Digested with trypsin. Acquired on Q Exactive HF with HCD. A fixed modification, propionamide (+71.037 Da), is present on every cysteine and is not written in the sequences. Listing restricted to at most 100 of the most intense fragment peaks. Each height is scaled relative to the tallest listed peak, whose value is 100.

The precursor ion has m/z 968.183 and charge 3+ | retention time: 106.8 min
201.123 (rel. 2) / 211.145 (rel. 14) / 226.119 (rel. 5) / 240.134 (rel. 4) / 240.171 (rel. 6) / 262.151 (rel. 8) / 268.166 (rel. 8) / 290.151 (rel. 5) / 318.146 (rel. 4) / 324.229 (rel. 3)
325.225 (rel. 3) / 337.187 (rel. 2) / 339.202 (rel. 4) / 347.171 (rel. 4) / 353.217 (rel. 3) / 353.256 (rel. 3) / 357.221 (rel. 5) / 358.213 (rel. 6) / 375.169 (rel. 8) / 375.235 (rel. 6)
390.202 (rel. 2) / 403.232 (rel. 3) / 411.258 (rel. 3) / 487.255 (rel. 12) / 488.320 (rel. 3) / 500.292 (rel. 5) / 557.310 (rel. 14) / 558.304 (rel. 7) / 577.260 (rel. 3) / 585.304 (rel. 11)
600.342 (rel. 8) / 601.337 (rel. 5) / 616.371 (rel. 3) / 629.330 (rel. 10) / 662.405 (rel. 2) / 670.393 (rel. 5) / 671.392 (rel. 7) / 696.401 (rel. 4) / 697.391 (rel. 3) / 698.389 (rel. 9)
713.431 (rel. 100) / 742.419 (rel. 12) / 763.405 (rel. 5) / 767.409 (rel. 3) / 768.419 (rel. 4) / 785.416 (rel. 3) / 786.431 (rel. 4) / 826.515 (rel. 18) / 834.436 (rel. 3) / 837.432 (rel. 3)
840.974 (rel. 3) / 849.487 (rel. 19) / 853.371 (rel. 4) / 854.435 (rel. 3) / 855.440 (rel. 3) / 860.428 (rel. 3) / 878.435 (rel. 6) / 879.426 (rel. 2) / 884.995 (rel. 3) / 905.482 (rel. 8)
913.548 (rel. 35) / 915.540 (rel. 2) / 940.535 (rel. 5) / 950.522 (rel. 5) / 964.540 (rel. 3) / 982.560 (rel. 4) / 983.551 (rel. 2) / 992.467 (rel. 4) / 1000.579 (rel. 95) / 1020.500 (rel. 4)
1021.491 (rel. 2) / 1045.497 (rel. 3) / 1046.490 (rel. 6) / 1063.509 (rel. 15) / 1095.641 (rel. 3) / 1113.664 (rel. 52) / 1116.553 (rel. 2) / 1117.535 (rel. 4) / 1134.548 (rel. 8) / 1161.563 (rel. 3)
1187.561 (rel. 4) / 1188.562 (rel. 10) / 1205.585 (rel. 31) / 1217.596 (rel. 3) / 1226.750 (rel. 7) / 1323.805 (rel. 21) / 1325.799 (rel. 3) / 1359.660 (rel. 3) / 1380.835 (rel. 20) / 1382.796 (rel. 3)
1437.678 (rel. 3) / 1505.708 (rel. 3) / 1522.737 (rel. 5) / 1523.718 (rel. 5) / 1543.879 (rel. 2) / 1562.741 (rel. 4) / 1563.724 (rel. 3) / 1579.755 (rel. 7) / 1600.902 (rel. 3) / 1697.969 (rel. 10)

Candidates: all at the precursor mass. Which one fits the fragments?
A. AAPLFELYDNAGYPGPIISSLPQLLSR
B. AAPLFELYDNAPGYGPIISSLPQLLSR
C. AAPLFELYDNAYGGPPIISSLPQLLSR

Candidate B: AAPLFELYDNAPGYGPIISSLPQLLSR.

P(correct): 99%
Peak identities: int(IS) (201.123); int(PL) (211.145); int(PQ) (226.119); b3 (240.134); y2 (262.151); int(GPI) (268.166); int(PGY) (318.146); int(PII) (324.229); a4 (325.225); int(LPQ) (339.202); b4 (353.217); y6^2 (357.221); y3-17 (358.213); int(PGYG) (375.169); y3 (375.235); int(LFE) (390.202); int(PIIS) (411.258); int(PLFE) (487.255); y4 (488.320); b5 (500.292); int(PGYGPI) (585.304); int(PLFEL) (600.342); a6 (601.337); y5 (616.371); b6 (629.330); y12^2 (662.405); y6-17 (696.401); y6 (713.431); b7 (742.419); int(PLFELY) (763.405); y7 (826.515); y16-17^2 (840.974); y16^2 (849.487); y17^2 (884.995); b8 (905.482); y8 (913.548); y9-18 (982.560); y9-17 (983.551); y9 (1000.579); b9 (1020.500); y10-18 (1095.641); y10 (1113.664); b10-18 (1116.553); b10-17 (1117.535); b10 (1134.548); b11-18 (1187.561); b11-17 (1188.562); b11 (1205.585); y11 (1226.750); y12 (1323.805); b13 (1359.660); y13 (1380.835); b14-17 (1505.708); b14 (1522.737); y14 (1543.879); b15-17 (1562.741); b15 (1579.755); y15 (1600.902); y16 (1697.969)